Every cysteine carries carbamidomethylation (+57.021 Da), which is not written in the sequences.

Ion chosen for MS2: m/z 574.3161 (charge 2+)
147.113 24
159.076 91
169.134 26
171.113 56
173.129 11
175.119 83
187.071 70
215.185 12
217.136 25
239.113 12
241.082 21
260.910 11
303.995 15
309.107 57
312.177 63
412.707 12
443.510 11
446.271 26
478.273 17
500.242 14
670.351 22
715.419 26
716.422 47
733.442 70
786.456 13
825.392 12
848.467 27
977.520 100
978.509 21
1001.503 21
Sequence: AVEDVRPPHK
Confidence in the match: confident, 99%
Modifications: none | Elemental formula: C50H82N16O15 | Intensity explained: 39% | Bonds covered: 5 of 9 | From protein: Mitogen-activated protein kinase kinase kinase kinase 4 (MAP4K4, O95819)
Peak assignments: 147.11 = y1; 478.27 = y4; 733.44 = y6; 848.47 = y7; 977.52 = y8; 171.11 = b2; 670.35 = b6; 1001.50 = b9; 716.42 = y6-17; 500.24 = int EDVR

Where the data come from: This one is from Homo sapiens. Tryptic digests of meningeal cells; about 3 µg peptides on an Ultimate 3000 RSLCnano with in-house C18 column and 140 min gradient, coupled to a Q Exactive HF; data-dependent top-16 acquisition, positive mode, HCD. Recorded for this sample: material: primary meningeal cells; extract: tryptic digest, total proteome. Proteolytic enzyme: trypsin. Measured on Q Exactive HF.